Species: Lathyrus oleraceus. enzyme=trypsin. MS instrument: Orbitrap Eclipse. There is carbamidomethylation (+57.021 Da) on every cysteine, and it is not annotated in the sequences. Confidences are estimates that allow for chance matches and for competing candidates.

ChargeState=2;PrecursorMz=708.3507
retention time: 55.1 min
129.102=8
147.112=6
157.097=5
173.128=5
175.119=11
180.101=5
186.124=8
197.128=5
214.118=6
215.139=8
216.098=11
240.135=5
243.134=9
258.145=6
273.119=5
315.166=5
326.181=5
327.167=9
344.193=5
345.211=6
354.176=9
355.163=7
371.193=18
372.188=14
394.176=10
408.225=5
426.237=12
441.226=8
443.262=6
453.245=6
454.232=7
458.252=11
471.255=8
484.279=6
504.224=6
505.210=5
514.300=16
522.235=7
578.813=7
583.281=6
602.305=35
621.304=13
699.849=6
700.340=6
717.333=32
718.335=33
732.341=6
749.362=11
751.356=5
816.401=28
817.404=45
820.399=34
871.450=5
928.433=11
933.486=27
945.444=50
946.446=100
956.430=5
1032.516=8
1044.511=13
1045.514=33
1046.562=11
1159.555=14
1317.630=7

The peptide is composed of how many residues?
Peptide length = 13 residues.

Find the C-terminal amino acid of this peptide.
Arginine, symbol R.

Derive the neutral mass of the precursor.
1414.687 Da, the result of (m/z minus 1.00728) times 2.

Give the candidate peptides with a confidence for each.
VGTNVEVDGSPWR
Match confidence: 99%
Other possibilities: n/a

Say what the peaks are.
y(1) = 175.119; y(3) = 458.252; y(5) = 602.305; y(6) = 717.333; y(7) = 816.401; y(8) = 945.444; y(9) = 1044.511; b(2) = 157.097; b(3) = 258.145; b(4) = 372.188; b(5) = 471.255; y(3)-17 = 441.226; y(11)-18^2 = 621.304; b(3)-18 = 240.135; b(4)-18 = 354.176; b(4)-17 = 355.163; b(5)-18 = 453.245; b(5)-17 = 454.232; a(2) = 129.102; a(4) = 344.193; a(5) = 443.262; GTN internal = 273.119; TNV internal = 315.166

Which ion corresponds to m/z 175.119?
The identity of the m/z 175.119 peak is y(1): the last residue (R), charge 1+.